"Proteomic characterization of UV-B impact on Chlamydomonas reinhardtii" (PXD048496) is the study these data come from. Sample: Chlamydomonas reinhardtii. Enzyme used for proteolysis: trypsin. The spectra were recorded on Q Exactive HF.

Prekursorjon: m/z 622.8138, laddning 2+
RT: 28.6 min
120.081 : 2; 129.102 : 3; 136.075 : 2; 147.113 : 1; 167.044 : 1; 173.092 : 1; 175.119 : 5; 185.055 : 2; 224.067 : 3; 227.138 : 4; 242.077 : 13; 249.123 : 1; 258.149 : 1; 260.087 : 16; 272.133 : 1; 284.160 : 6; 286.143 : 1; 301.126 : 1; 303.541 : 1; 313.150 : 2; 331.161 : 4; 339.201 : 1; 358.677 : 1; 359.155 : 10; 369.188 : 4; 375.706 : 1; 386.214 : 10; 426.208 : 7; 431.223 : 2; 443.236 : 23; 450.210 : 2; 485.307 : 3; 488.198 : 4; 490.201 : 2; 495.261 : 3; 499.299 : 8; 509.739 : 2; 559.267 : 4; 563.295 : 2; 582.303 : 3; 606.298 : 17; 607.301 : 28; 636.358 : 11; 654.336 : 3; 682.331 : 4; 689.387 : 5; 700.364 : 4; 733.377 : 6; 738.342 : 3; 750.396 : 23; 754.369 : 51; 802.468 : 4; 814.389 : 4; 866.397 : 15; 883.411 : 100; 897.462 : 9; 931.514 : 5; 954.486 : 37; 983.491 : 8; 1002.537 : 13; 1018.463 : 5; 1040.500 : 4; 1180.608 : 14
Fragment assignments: 175.12 -> y1; 450.21 -> y3; 563.30 -> y4; 700.36 -> y5; 814.39 -> y6; 509.74 -> y8²⁺; 227.14 -> b2; 284.16 -> b3; 431.22 -> b4; 682.33 -> b6; 386.21 -> y3-CH4SO; 499.30 -> y4-CH4SO; 636.36 -> y5-CH4SO; 750.40 -> y6-CH4SO; 897.46 -> y7-CH4SO; 954.49 -> y8-CH4SO; 654.34 -> a6; 120.08 -> immonium F
Call: [+27.9949]-VVGFNHIQM[+15.9949]R (confidence 40%)